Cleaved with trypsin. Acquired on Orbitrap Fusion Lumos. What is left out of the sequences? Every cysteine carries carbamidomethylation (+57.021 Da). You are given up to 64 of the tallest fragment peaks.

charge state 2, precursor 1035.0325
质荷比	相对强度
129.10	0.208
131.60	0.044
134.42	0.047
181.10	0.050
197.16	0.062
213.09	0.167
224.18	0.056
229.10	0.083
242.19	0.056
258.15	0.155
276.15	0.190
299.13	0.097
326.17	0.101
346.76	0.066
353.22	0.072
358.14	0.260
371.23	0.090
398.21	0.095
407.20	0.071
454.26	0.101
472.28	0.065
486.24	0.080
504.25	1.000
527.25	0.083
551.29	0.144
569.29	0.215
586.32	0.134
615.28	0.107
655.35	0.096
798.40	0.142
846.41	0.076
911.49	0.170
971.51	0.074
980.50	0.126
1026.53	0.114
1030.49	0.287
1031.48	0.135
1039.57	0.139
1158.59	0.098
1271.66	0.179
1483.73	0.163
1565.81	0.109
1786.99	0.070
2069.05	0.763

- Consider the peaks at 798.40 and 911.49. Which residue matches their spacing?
  A difference of 113.09 is observed; it matches leucine or isoleucine (L/I), residue mass 113.08.

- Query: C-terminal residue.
  Lysine (K).

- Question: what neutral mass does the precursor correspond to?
  Multiplying (m/z − 1.00728) by 2 gives a neutral mass of 2068.050 Da.

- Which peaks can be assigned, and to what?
  y2 +EK (276.15) | y3 +M (407.20) | y4 +P (504.25) | y7 +NVE (846.41) | y9 +PS (1030.49) | y10 +K (1158.59) | y11 +I (1271.66) | y13 +PD (1483.73) | b2 +KL (242.19) | b3 +E (371.23) | b4 +T (472.28) | b5 +N (586.32) | b7 +PD (798.40) | b8 +I (911.49) | b9 +K (1039.57) | b14 (1565.81) | y1-H2O (129.10) | y2-H2O (258.15) | y4-H2O (486.24) | y5-H2O (615.28) | b2-H2O (224.18) | b3-H2O (353.22) | b4-H2O (454.26) | b5-NH3 (569.29) | p-NH3^2+ (1026.53) | p (2069.05) | int PD (213.09) | int PM (229.10) | int PSN (299.13) | int PDI (326.17) | int PSNV (398.21) | int PSNVE (527.25)

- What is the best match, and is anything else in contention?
  KLETNPDIKPSNVEPMEK, probability 0.99

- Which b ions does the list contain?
  b2, b3, b4, b5, b7, b8, b9 and b14.

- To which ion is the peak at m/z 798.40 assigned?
  It is b7 at m/z 798.40: the first 7 residues (KLETNPD), charge 1+.

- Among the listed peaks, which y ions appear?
  y2, y3, y4, y7, y9, y10, y11 and y13.

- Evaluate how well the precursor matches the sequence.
  The m/z should be 1035.0328 in theory, so the error is -0.3 ppm.